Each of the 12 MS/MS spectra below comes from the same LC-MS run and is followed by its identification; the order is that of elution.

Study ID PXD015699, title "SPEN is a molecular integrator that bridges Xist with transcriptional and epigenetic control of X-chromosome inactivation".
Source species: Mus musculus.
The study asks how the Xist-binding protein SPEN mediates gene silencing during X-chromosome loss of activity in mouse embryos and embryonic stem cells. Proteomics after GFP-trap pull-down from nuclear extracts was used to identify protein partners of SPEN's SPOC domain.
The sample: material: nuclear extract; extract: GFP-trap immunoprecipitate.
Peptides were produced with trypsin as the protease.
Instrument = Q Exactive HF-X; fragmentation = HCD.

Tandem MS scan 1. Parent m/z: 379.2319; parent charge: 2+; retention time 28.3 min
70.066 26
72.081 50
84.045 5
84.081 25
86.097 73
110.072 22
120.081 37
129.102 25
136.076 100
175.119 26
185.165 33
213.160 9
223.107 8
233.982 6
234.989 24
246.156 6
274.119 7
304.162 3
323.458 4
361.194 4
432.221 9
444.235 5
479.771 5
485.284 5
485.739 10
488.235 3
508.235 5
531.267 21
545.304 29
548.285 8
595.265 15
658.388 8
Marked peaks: y1 +R 175.119, y2 +A 246.156, y4 +GE 432.221, y5 +L 545.304, y6 +L 658.388, b2 +VL 213.160, a2 185.165, V immonium 72.081, E-H2O immonium 84.045, L/I immonium 86.097
Candidate sequences:
1) VLLGEAR, fairly high, 95%
Formula: C33H60N10O10
Monoisotopic mass: 756.4494 Da
Precursor error: -0.2 ppm
Observed mass: 756.449 Da
Residues whose order the peaks leave open: G4-E5

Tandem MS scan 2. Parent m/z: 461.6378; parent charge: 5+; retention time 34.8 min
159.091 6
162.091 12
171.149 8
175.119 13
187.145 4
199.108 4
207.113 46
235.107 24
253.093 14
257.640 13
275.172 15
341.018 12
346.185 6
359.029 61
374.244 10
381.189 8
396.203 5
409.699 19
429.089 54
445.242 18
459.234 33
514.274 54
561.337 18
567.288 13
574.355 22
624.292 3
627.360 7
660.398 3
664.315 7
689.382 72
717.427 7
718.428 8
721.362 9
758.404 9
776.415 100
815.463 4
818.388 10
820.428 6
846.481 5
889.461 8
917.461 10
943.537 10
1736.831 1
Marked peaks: y1 +R 175.119, y4 +GGG 346.185, y6 +PA 514.274, y6^2 257.640, y7 +I 627.360, b6 664.315, b7^2 +P 381.189, b8 +G 818.388, b8^2 409.699, b9 +V 917.461, b9^2 459.234, y20-NH3^2 889.461
Candidate sequences:
1) SHREPGPGVPEGPSGVHIPAGGGR, fairly high, 90%
Formula: C98H154N34O31
Monoisotopic mass: 2303.1519 Da
Precursor error: +0.3 ppm
Observed mass: 2303.153 Da
Residues whose order the peaks leave open: S1-G6, P10-H17, P19-A20
Looks chimeric with: HLSTGAPGVVSVTR [z=3] - y5 561.337, b6 567.288, y7 717.427, b8 721.362, b9 820.428

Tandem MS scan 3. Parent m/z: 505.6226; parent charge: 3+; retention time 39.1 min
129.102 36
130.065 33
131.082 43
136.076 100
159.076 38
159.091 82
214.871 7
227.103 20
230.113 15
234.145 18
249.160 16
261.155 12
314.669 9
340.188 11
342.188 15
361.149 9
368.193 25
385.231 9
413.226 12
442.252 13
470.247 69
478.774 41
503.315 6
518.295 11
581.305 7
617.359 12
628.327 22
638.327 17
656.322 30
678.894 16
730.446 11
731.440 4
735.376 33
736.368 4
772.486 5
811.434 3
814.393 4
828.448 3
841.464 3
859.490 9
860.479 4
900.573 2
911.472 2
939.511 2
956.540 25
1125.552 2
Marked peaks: y2 +SK 234.145, y5 +GIV 503.315, y8 +AVV 772.486, y9 +K 900.573, y15^2 678.894, b2 +SA 159.076, b3 +A 230.113, b10 814.393, y1-H2O 129.102, a2 131.082
Candidate sequences:
1) SAAAAGADKAVVGIVSK, fairly high, 90%
Formula: C65H115N19O22
Monoisotopic mass: 1513.8464 Da
Precursor error: -0.3 ppm
Observed mass: 1513.846 Da
Residues whose order the peaks leave open: S1-A2, A4-D8, G13-V15, S16-K17
Looks chimeric with: RGQAGWEGGYPEIVKENK [z=4] - y2 261.155, b3 342.188, b4 413.226, b5 470.247, y5 617.359, b6 656.322, y6 730.446, y8 956.540

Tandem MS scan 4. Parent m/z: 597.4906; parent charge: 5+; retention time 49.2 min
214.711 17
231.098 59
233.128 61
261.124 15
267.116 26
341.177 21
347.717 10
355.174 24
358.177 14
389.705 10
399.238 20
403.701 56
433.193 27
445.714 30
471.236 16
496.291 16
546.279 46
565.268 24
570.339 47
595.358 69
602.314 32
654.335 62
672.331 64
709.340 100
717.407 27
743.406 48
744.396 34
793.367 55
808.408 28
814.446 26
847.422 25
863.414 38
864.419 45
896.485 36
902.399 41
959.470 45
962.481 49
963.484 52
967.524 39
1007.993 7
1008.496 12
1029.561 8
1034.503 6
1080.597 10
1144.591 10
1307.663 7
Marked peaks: y12^2 808.408, y15^2 +SSQ 959.470, y16^2 +P 1007.993, y16^3 672.331, b4 433.193, b5 +I 546.279, b6 +Y 709.340, b6^2 355.174, b7^2 +P 403.701, y6-NH3^2 399.238, y13-H2O^2 863.414, internal PYP 358.177, y16^2+i 1008.496
Candidate sequences:
1) ASHHIYPYPSSQEDEEWLRPVMRR, fairly high, 90%
Formula: C132H195N39O39S
Monoisotopic mass: 2982.4195 Da
Precursor error: -1.0 ppm
Observed mass: 2982.417 Da
Residues whose order the peaks leave open: A1-H4, S10-Q12, E13-R24
Looks chimeric with: RLEPVVSDAIYDSKAPNASNLK [z=4] - b4 496.291, b5 595.358, y7 743.406, y8 814.446, b8 896.485, b9 967.524, y11 1144.591, y12 1307.663

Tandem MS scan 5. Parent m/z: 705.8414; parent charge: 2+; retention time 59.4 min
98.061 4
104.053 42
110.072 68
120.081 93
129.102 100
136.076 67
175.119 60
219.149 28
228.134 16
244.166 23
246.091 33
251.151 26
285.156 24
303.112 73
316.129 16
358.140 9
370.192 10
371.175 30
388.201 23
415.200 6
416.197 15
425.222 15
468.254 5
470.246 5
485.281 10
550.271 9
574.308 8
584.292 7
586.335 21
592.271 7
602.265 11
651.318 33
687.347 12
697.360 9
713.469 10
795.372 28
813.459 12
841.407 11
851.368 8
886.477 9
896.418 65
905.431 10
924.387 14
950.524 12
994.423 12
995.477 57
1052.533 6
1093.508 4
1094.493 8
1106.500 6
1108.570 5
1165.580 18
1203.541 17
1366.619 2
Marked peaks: y3 +MFK 425.222, y5 +PE 651.318, y7 +GS 795.372, y8 +T 896.418, y10 +LV 1108.570, b2 +MN 246.091, b3 +G 303.112, b4 +L 416.197, y1-H2O 129.102, a4 388.201, internal NGL 285.156, M immonium 104.053, F immonium 120.081
Candidate sequences:
1) MNGLVTGSPEMFK, high, 99%
Formula: C61H99N15O19S2
Monoisotopic mass: 1409.6683 Da
Precursor error: -0.0 ppm
Observed mass: 1409.668 Da
Residues whose order the peaks leave open: M1-N2, G7-S8, P9-E10, M11-K13

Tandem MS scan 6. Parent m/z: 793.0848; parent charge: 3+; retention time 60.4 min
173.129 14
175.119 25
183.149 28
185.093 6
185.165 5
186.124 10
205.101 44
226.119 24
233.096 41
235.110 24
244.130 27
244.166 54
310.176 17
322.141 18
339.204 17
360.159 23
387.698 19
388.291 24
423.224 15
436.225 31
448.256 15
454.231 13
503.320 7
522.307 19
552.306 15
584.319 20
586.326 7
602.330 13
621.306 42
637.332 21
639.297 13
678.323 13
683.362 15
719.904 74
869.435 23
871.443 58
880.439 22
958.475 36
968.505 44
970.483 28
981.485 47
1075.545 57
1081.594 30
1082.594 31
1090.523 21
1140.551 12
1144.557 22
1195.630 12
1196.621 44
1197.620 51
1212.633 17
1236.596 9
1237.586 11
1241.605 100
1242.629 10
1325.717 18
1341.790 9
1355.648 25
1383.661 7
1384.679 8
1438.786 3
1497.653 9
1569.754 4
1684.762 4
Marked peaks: y3 +FEK 423.224, y5 +TD 639.297, y7 +IQ 880.439, y10 +FGK 1212.633, y11 +L 1325.717, y16^2 970.483, y18^2 +PL 1075.545
Candidate sequences:
1) VKPLQDQNELFGKIQTDFEK, fairly high, 90%
Formula: C107H169N27O34
Monoisotopic mass: 2376.2325 Da
Precursor error: +0.0 ppm
Observed mass: 2376.233 Da
Residues whose order the peaks leave open: V1-K2, P3-L4, Q5-E9, F11-K13, I14-Q15, T16-D17, F18-K20
Looks chimeric with: YASIEKNGEFFMSPHDFVTR [z=3] - y1 175.119, b2 235.110, b3 322.141, y4 522.307, y5 637.332, y7 871.443, y8 958.475, y11 1383.661

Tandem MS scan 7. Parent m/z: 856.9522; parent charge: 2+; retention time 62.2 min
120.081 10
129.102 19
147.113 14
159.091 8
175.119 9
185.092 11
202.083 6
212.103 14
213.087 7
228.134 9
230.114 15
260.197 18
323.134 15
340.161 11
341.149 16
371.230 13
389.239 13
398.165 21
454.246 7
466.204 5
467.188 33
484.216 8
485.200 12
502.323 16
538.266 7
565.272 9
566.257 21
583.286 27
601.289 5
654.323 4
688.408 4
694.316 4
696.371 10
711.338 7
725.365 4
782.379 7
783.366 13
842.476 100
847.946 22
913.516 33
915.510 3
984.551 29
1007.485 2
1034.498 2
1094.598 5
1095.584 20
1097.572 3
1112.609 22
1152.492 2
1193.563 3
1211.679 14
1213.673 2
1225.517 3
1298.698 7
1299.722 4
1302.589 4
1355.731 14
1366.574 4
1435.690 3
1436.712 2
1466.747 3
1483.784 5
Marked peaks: y1 +K 147.113, y2 +L 260.197, y3 +E 389.239, y4 +I 502.323, y5 +W 688.408, y7 +PG 842.476, y8 +A 913.516, y9 +A 984.551, y10 +Q 1112.609, y11 +V 1211.679, y12 +S 1298.698, y13 +G 1355.731, y14 +Q 1483.784, b2 +QT 230.114, b6 601.289, y1-H2O 129.102, y3-H2O 371.230, y10-H2O 1094.598, y10-NH3 1095.584, b2-H2O 212.103, b2-NH3 213.087, b3-H2O 340.161, b3-NH3 341.149, b4-NH3 398.165, b5-H2O 484.216, b5-NH3 485.200, b6-H2O 583.286, b7-H2O 711.338, b8-H2O 782.379, b8-NH3 783.366, b11-H2O 1007.485, b12-H2O 1193.563, b14-H2O 1435.690, p-H2O^2 847.946, internal VQ 228.134, internal PGWI 454.246, internal PGWIEL 696.371, W immonium 159.091
Candidate sequences:
1) QTQGSVQAAPGWIELK, high, 99%
Formula: C76H121N21O24
Monoisotopic mass: 1711.8893 Da
Precursor error: +0.3 ppm
Observed mass: 1711.890 Da
Residues whose order the peaks leave open: Q1-T2, P10-G11

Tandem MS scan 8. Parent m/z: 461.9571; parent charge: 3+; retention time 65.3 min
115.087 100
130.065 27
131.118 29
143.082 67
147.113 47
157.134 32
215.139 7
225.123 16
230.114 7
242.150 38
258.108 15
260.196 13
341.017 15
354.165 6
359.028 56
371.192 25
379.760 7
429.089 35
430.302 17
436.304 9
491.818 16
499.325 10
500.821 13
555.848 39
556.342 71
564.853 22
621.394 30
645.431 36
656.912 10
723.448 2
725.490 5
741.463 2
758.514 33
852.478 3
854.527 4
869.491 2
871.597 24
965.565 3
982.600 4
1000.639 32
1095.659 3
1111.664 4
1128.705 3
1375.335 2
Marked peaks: y1 +K 147.113, y2 +I 260.196, y4 +GL 430.302, y6 +SK 645.431, y7 +L 758.514, y7^2 379.760, y8 +L 871.597, y8^2 436.304, y9 +E 1000.639, y9^2 500.821, y10 +Q 1128.705, y10^2 564.853, y11^2 +L 621.394, y12^2 +A 656.912, b2 +AA 143.082, y9-H2O^2 491.818, y10-NH3 1111.664, y10-H2O^2 555.848, y10-NH3^2 556.342, a2 115.087, internal QE-CO 230.114, internal LQ 242.150, internal QE 258.108, internal LQE 371.192
Candidate sequences:
1) AALQELLSKGLIK, high, 99%
Formula: C63H114N16O18
Monoisotopic mass: 1382.8497 Da
Precursor error: -0.2 ppm
Observed mass: 1382.849 Da
Residues whose order the peaks leave open: S8-K9, G10-L11

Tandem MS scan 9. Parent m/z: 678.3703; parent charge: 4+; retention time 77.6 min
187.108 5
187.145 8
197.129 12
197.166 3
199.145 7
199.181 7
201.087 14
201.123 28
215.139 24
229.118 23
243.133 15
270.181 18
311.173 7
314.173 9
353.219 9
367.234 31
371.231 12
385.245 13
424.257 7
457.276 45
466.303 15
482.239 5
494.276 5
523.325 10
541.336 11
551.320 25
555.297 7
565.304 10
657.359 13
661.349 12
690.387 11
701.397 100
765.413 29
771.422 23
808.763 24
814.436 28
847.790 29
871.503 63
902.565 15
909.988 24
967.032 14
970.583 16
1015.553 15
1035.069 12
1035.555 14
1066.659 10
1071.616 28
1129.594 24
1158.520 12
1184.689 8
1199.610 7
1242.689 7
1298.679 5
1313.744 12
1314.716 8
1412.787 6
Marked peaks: y4 551.320, y6 +VD 765.413, y8 +HI 1015.553, y9 +N 1129.594, y9^2 565.304, y10 +I 1242.689, y11 +A 1313.744, y11^2 657.359, y12 +V 1412.787, y16^2 909.988, y18^2 +HL 1035.069, y18^3 690.387, y21^3 +TAA 771.422, y22^3 +E 814.436, b3 +GLV 270.181, b12 1199.610, b13 +V 1298.679
Candidate sequences:
1) GLVETAAHLGYSVVAINHIVDFKEK, high, 99%
Formula: C124H196N32O36
Monoisotopic mass: 2709.4490 Da
Precursor error: +1.1 ppm
Observed mass: 2709.452 Da
Residues whose order the peaks leave open: G1-V3, T5-A7, H8-L9, G10-S12, H18-I19, V20-D21, F22-K25
Looks chimeric with: AVITVGIPFPNVK [z=2] - b4 385.245, y4 457.276, b6 541.336, y6 701.397, y8 871.503, y10 1071.616

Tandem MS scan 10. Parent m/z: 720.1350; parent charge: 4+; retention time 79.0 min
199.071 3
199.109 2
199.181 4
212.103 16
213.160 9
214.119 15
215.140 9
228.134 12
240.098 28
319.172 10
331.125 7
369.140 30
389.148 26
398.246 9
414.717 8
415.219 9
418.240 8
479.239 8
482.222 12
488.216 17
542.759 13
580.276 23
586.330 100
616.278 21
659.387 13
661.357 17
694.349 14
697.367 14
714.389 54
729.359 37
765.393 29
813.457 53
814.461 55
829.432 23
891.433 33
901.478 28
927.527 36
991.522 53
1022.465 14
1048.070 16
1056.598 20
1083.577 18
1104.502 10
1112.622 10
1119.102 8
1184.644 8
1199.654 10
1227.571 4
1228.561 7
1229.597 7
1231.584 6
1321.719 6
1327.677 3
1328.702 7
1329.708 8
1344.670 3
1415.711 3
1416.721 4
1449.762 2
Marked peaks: y3 +GSR 319.172, y4 +V 418.240, y6 +QL 659.387, y9 +HFL 1056.598, y10 +Q 1184.644, y11 +H 1321.719, y11^2 661.357, y12 +Q 1449.762, y16^2 991.522, y17^2 +L 1048.070, y18^2 +A 1083.577, y19^2 +A 1119.102, y15-NH3^2 901.478, b2-NH3 240.098, b3-NH3 369.140, b4-NH3 482.222, b7-H2O 694.349, b8-H2O 765.393, internal AAA 214.119
Candidate sequences:
1) QQELAAAALYQQLQHQHFLQLVGSR, fairly high, 90%
Formula: C128H201N39O37
Monoisotopic mass: 2876.5046 Da
Precursor error: +2.2 ppm
Observed mass: 2876.511 Da
Residues whose order the peaks leave open: Q1-A6, Y10-L13, H17-L19, Q20-L21, G23-R25

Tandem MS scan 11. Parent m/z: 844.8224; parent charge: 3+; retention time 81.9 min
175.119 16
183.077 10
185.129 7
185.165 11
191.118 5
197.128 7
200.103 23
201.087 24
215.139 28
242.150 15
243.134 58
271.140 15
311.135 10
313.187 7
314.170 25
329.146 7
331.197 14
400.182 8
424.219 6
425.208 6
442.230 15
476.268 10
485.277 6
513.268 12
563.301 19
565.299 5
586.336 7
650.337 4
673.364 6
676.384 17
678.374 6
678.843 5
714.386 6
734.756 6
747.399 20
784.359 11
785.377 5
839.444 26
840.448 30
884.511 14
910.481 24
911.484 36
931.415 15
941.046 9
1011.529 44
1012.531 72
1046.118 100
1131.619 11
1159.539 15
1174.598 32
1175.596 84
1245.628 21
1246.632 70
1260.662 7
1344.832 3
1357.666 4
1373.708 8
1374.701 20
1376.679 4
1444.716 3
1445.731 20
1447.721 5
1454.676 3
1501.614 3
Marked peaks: y1 +R 175.119, y7 747.399, y16^2 884.511, y17^2 +L 941.046, y19^2 +PL 1046.118, b2 +EA 201.087, b3 +L 314.170, b4 +Q 442.230, b2-H2O 183.077, b4-H2O 424.219, b4-NH3 425.208, internal ALQ 313.187
Candidate sequences:
1) EALQPLLTQRLPQLLAPSSTSLR, fairly high, 90%
Formula: C112H194N32O34
Monoisotopic mass: 2531.4435 Da
Precursor error: +0.7 ppm
Observed mass: 2531.445 Da
Residues whose order the peaks leave open: E1-A2, P5-L6, T8-A16, P17-L22
Looks chimeric with: LEAQAYTAYLSGMLR [z=2] - b2 243.134, y4 476.268, b5 513.268, y5 563.301, y6 676.384, y7 839.444, y8 910.481, y9 1011.529, y10 1174.598, y11 1245.628

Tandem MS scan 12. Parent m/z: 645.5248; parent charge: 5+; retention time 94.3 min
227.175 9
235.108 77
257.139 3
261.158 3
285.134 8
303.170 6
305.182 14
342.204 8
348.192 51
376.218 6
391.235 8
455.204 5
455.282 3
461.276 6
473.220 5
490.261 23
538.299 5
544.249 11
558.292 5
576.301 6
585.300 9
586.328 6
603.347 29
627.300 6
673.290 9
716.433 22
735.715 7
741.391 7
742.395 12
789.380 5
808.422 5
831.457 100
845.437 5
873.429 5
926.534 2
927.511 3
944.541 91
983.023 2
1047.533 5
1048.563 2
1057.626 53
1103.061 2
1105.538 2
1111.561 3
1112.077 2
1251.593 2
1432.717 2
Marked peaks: y3 +TGK 305.182, y16^2 983.023, y17^2 +E 1047.533, y18^2 +Q 1111.561, y18^3 741.391, b2 +HF 285.134, b4 +ST 473.220, b5 +A 544.249, b6 +E 673.290, y18-NH3^2 1103.061, b4-H2O 455.204, a2 257.139
Candidate sequences:
1) HFSTAEETVQEEEKEIYRQLLQMVTGK, fairly high, 90%
Formula: C140H223N37O48S
Monoisotopic mass: 3222.5867 Da
Precursor error: +0.3 ppm
Observed mass: 3222.588 Da
Residues whose order the peaks leave open: H1-F2, S3-T4, E7-V9, E12-V24, T25-K27
Looks chimeric with: SFLLDLLNATGK [z=2] - b2 235.108, b3 348.192, y4 376.218, b4 461.276, y5 490.261, b5 576.301, y6 603.347, y8 831.457, y9 944.541, y10 1057.626